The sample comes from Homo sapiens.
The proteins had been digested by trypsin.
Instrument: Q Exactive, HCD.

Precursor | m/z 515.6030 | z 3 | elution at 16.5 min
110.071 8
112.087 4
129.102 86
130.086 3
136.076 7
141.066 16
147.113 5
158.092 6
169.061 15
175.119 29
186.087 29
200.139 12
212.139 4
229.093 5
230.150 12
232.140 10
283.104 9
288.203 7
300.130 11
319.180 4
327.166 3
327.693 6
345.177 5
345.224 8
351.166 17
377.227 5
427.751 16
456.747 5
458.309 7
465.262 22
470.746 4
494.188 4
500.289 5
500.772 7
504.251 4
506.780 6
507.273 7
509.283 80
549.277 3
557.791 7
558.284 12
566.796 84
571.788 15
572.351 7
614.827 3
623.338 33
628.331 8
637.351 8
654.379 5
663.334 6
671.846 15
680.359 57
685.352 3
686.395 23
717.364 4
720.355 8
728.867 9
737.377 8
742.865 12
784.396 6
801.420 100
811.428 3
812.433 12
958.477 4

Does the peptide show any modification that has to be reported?
No.

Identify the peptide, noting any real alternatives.
#1 ANNIDYTVHSVRR 0.99

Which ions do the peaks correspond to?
{"566.796": "y9++", "509.283": "y8++", "680.359": "y11++", "623.338": "y10++", "175.119": "y1+", "186.087": "b2+", "427.751": "y7++", "169.061": "b2-NH3+", "671.846": "y11-NH3++", "558.284": "y9-NH3++", "300.130": "b3+", "728.867": "y12-NH3++", "283.104": "b3-NH3+", "737.377": "y12++", "637.351": "y5-NH3+", "110.071": "imm(H)", "500.772": "y8-NH3++", "136.076": "imm(Y)", "557.791": "y9-H2O++", "327.693": "y5++", "158.092": "a2+", "229.093": "NN internal", "654.379": "y5+", "500.289": "y4-NH3+", "377.227": "y6++", "112.087": "imm(R-NH3)", "319.180": "y5-NH3++", "614.827": "y10-NH3++"}